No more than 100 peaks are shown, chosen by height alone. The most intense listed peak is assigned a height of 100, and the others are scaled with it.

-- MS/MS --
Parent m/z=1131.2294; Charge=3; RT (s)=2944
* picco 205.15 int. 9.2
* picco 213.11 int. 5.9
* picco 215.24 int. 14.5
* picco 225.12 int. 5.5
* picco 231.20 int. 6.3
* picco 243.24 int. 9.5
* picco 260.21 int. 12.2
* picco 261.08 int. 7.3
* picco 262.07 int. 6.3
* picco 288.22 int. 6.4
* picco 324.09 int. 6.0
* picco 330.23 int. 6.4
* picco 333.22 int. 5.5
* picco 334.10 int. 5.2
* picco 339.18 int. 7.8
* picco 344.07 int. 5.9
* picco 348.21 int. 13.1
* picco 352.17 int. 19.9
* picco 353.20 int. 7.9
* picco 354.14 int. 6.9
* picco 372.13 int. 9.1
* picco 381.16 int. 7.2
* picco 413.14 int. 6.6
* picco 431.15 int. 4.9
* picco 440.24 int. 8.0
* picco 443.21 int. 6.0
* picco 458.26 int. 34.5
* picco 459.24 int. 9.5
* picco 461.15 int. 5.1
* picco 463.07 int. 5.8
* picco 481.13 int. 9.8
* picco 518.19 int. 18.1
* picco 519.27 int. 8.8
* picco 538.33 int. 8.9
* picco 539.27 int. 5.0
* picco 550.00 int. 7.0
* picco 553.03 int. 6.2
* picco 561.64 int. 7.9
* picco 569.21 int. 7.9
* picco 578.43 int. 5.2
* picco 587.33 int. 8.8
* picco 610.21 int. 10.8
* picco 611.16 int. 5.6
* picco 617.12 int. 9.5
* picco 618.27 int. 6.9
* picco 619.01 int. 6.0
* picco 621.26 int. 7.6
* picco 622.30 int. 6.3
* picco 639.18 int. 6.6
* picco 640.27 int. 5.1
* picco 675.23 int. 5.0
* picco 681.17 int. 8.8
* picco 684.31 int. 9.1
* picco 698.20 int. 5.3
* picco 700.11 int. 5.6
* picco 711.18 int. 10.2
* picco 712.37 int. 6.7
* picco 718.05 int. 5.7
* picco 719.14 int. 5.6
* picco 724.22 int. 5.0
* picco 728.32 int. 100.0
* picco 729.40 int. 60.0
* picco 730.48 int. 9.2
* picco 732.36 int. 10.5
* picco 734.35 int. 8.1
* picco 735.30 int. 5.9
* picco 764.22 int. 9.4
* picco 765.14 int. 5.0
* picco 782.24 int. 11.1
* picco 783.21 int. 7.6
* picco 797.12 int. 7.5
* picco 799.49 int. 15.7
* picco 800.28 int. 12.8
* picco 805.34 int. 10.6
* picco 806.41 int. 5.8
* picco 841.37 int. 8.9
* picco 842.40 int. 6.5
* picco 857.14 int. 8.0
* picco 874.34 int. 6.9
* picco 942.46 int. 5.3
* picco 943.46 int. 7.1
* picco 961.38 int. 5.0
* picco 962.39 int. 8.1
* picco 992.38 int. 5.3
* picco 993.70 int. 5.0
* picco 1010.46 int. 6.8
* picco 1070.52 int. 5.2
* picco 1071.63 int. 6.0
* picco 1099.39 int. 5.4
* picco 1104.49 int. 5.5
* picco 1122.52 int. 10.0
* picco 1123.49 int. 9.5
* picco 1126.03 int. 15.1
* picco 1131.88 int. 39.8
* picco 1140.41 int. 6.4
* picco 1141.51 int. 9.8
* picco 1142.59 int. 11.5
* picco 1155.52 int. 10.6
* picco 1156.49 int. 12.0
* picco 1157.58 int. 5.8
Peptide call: EIEADKHDAIILNFANPDMVGHSGMVEPTIK
Certainty: almost certain
Could also be: nothing close
Mass error: +2.2 ppm
Share of listed intensity explained: 20%
Taxon: Bacillus subtilis
Order taken from the database: E1-E3, D5-I10, I11-A15, N16-V20, G21-H22, G24-V26, P28-T29, I30-K31
Explained peaks: 260.21 y2, 458.26 y4, 587.33 y5, 874.34 y8, 961.38 y9, 1155.52 y11, 372.13 b3, 443.21 b4, 1122.52 b10, 841.37 b15^2, 440.24 y4-H2O, 943.46 y9-H2O, 225.12 b2-H2O, 1104.49 b10-H2O, 215.24 a2, 243.24 b2 or y2-NH3, 799.49 y15^2 or y7-H2O, 805.34 b7-H2O or b14^2, 459.24 y4 iso1

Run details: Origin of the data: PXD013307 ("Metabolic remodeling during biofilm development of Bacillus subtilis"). Sampled organism(s): Bacillus subtilis subsp. subtilis NCIB 3610 = ATCC 6051 = DSM 10. Conditions of this sample: strain: NCIB 3610; material: pellicle biofilm cells; time: 28 h. Digestion of the proteins employed trypsin. The fragmentation method was HCD. MS2 resolution: low (0.5 m/z tolerance).